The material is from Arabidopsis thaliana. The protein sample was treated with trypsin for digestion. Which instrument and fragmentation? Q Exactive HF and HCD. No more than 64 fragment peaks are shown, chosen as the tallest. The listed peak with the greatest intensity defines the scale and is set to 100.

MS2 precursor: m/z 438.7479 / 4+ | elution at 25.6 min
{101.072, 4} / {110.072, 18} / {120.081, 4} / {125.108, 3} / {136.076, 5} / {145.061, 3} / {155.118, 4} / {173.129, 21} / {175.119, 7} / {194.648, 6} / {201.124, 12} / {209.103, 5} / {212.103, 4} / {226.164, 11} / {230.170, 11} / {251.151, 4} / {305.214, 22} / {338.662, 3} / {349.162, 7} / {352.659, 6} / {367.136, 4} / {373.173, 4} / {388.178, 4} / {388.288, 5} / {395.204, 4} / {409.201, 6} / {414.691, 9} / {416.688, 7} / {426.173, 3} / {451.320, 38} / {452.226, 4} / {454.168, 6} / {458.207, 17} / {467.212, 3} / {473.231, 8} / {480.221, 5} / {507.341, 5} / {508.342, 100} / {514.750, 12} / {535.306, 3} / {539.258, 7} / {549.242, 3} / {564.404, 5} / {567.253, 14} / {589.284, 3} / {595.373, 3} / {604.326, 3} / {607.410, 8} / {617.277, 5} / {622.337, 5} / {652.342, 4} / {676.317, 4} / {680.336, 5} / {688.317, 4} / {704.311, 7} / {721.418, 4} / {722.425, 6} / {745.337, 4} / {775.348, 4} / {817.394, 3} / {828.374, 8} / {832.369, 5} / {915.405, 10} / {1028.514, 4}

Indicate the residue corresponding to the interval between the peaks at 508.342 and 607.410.
The difference is 99.068, which corresponds to valine (V), residue mass 99.068.

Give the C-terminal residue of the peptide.
Lysine [K].

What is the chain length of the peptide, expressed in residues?
A total of 15 residues.

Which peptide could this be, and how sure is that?
LSGGDHIHAGTVVGK(tmtpro)
Assignment confidence: confident, 99%

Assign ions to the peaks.
110.072: imm H; 145.061: internal SG; 173.129: a2; 201.124: b2; 209.103: internal HA; 226.164: y1²⁺; 251.151: internal HI; 305.214: intact tag; 367.136: internal GGDH; 409.201: b8²⁺; 451.320: y1; 473.231: b10²⁺; 508.342: y2; 514.750: b11-H2O²⁺; 539.258: a6; 549.242: b6-H2O; 567.253: b6; 607.410: y3; 652.342: a7; 680.336: b7; 817.394: b8

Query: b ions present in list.
b2, b6, b7, b8 and b10.